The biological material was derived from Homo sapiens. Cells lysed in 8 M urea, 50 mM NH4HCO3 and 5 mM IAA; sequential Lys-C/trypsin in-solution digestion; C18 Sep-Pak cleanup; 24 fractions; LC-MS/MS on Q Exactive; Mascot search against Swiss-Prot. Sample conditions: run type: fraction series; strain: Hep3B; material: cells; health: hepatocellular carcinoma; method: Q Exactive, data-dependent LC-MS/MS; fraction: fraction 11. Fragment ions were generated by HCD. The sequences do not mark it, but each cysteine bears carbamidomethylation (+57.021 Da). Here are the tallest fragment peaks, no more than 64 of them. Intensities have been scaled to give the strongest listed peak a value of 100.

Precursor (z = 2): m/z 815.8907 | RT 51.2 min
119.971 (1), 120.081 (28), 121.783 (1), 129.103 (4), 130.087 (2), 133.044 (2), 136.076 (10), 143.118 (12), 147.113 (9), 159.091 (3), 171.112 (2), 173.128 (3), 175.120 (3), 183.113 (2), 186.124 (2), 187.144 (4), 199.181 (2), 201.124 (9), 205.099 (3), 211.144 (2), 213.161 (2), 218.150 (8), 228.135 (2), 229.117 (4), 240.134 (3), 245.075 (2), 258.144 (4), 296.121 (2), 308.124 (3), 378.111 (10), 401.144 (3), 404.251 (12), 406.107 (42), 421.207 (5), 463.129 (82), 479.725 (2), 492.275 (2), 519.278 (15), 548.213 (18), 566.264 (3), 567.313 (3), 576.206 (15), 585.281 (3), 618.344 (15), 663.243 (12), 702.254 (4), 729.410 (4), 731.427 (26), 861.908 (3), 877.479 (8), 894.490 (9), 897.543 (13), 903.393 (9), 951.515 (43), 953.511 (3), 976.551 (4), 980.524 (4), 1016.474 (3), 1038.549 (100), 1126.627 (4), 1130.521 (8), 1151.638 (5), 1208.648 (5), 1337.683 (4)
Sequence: CDFGISGYLVDSVAK (confidence 99%)
Modified residues: only the fixed ones | Elemental formula: C72H111N17O24S | Bonds covered: 11 of 14
Matched peaks: 120.081 imm. F; 129.103 y1-H2O; 130.087 y1-NH3; 133.044 a1; 136.076 imm. Y; 143.118 internal GI-CO; 147.113 y1; 171.112 internal GI; 201.124 y2-NH3; 205.099 internal FG; 213.161 internal LV; 218.150 y2; 240.134 internal GIS-H2O; 258.144 internal GIS; 308.124 internal SGY; 404.251 y4; 421.207 internal ISGY; 519.278 y5; 567.313 y11-H2O 2+; 618.344 y6; 731.427 y7; 894.490 y8; 951.515 y9; 1038.549 y10; 1151.638 y11; 1208.648 y12